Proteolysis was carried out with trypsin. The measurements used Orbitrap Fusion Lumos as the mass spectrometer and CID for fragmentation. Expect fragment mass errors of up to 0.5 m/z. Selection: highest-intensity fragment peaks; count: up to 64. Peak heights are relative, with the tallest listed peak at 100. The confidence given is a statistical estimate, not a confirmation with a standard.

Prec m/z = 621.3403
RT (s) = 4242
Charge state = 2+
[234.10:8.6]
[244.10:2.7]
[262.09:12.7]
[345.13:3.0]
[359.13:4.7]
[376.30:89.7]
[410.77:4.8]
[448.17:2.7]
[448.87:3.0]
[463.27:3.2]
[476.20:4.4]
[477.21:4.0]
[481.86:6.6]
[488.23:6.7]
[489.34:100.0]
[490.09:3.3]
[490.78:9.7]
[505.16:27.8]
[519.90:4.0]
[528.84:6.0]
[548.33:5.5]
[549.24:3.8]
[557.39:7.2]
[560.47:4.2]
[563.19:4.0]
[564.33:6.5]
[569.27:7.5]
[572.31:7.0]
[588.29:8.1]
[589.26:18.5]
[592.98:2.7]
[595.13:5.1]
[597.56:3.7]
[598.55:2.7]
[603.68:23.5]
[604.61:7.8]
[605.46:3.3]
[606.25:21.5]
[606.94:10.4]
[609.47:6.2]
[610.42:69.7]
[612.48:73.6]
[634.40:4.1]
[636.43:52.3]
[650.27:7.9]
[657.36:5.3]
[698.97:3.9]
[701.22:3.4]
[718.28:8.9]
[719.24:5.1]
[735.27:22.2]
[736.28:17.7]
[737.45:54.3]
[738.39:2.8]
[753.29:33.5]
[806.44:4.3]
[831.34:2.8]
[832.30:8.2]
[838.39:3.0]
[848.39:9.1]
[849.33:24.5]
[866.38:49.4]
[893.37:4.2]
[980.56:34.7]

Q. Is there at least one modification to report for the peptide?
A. Yes: a TMT 6/10/11-plex tag on K8.

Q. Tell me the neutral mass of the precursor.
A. The neutral mass is 1240.666 Da, from (m/z − 1.00728) × 2.

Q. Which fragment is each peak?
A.
234.10,a2
244.10,b2-H2O
262.09,b2
359.13,b3-NH3
376.30,y1
488.23,b4-NH3
489.34,y2
490.78,y6++
505.16,b4
564.33,y7++
588.29,b5-H2O
589.26,b5-NH3
606.25,b5
612.48,prec-H2O++
636.43,y3
735.27,b6-H2O
737.45,y4
738.39,y4 isotope
753.29,b6
838.39,a7
848.39,b7-H2O
849.33,b7-NH3
866.38,b7 or y5
980.56,y6

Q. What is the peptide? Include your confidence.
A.
#1 NFNETFLK(+229.16) (confidence 99%)